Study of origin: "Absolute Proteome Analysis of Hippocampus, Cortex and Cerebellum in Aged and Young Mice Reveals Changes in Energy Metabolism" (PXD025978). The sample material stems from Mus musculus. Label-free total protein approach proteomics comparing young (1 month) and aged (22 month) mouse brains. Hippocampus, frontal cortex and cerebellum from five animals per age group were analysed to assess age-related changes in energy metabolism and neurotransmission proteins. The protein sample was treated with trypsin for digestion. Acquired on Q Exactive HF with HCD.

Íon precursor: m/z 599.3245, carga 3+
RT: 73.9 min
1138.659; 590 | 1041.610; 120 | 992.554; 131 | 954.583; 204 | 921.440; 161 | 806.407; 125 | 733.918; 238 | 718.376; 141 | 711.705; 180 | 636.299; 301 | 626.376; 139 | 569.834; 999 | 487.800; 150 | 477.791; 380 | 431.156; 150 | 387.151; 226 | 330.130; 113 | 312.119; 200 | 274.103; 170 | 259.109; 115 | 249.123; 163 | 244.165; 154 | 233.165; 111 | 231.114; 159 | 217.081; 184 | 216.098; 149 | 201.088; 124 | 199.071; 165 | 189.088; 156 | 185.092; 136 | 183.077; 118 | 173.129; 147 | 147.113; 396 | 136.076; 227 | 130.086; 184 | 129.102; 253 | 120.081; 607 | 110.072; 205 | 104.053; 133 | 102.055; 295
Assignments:
147.113,y1
954.583,y8
477.791,y8^2
1041.610,y9
1138.659,y10
569.834,y10^2
626.376,y11^2
733.918,y14^2
201.088,b2
330.130,b3
387.151,b4
129.102,y1-H2O
130.086,y1-NH3
183.077,b2-H2O
312.119,b3-H2O
921.440,b10-H2O
185.092,PS internal
189.088,SE-CO internal
199.071,SE-H2O internal
216.098,GAS internal
217.081,SE internal
274.103,SEG internal
102.055,immonium E
Possible identities: {"(ac)-ASEGASIPSPVVRQIDK": 0.99}
Molecular formula: C77H130N22O27
Theoretical neutral mass: 1794.9476 Da
Precursor error: +2.3 ppm
Matched intensity: 64%
Bonds covered: 8 of 16
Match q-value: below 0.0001
Neutral mass: 1794.952 Da
Order not fixed by the main ion series: A1-S2, A5-S6, P10-D16